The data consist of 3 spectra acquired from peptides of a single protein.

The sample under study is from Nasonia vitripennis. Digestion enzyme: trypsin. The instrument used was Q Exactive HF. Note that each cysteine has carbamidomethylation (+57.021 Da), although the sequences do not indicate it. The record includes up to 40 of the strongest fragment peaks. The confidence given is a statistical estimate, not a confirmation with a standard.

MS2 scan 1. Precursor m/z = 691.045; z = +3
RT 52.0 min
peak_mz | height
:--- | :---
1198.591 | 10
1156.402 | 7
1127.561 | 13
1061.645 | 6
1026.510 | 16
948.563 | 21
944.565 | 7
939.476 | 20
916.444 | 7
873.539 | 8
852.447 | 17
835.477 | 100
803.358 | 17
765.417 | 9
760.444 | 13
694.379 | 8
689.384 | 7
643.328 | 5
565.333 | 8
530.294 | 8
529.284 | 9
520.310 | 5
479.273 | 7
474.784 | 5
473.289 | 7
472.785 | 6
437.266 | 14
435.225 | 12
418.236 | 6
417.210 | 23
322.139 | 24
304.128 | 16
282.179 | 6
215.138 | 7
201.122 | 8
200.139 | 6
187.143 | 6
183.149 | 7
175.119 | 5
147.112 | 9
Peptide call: KHNVPIALATSSSAESFALK - 0.99
Matched peaks: 147.112 = y1+, 282.179 = PIA internal, 437.266 = b8++, 472.785 = b9++, 473.289 = b9++ isotope, 479.273 = b4+, 565.333 = y5+, 689.384 = b14++, 694.379 = y6+, 760.444 = b7+, 765.417 = y7+, 852.447 = y8+, 873.539 = b8+, 939.476 = y9+, 944.565 = b9+, 1026.510 = y10+, 1127.561 = y11+, 1198.591 = y12+

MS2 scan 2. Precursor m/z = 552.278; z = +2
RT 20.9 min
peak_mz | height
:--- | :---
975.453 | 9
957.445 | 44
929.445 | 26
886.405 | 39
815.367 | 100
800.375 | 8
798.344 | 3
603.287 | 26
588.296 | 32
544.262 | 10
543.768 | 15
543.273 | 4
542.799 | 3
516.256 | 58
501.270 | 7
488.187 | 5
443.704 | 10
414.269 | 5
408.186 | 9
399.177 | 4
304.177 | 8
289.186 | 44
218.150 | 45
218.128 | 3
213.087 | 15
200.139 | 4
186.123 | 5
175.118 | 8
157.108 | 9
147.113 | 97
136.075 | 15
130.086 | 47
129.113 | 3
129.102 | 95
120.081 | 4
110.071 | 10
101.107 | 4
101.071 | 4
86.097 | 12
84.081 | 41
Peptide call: RFPDSPDAAK - 0.99
Matched peaks: 84.081 = immonium K-NH3, 101.107 = immonium K, 120.081 = immonium F, 129.102 = y1-H2O+, 129.113 = a1+, 130.086 = y1-NH3+, 147.113 = y1+, 200.139 = y2-H2O+, 213.087 = PD internal, 218.150 = y2+, 289.186 = y3+, 304.177 = b2+, 408.186 = b7++, 443.704 = b8++, 501.270 = y5+, 516.256 = b4+, 543.273 = precursor-H2O++, 543.768 = precursor-NH3++, 588.296 = y6+, 603.287 = b5+, 798.344 = b7-NH3+, 800.375 = y8+, 815.367 = b7+, 886.405 = b8+, 929.445 = a9+, 957.445 = b9+

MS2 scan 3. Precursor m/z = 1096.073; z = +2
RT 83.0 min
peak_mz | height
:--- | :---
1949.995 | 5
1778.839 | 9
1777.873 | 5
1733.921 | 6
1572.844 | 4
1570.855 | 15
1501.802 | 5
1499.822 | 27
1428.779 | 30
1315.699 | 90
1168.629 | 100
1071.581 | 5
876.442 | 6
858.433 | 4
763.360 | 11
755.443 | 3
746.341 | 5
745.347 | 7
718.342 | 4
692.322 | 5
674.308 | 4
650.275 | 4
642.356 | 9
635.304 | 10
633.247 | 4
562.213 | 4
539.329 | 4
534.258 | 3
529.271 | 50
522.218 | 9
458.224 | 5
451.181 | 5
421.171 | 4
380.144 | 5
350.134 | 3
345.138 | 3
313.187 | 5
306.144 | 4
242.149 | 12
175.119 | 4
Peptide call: LQTDYAAIFPSTQLLPGAER - 0.99
Matched peaks: 175.119 = y1+, 242.149 = b2+, 306.144 = YAA internal, 345.138 = QTD internal, 350.134 = DYA internal, 380.144 = TDY internal, 421.171 = DYAA internal, 451.181 = TDYA internal, 458.224 = b4+, 529.271 = y5+, 642.356 = y6+, 674.308 = b6-H2O+, 692.322 = b6+, 745.347 = b7-H2O+, 746.341 = b7-NH3+, 755.443 = y7+, 763.360 = b7+, 858.433 = b8-H2O+, 876.442 = b8+, 1071.581 = y10+, 1168.629 = y11+, 1315.699 = y12+, 1428.779 = y13+, 1499.822 = y14+, 1570.855 = y15+, 1733.921 = y16+, 1949.995 = y18+

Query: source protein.
pseudouridine 5'-phosphatase (100113625, A0A7M7GDA1).

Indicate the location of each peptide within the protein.
LQTDYAAIFPSTQLLPGAER (79-98), KHNVPIALATSSSAESFALK (105-124), RFPDSPDAAK (163-172).

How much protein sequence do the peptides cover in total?
In residues: 50 of 230, or 22%.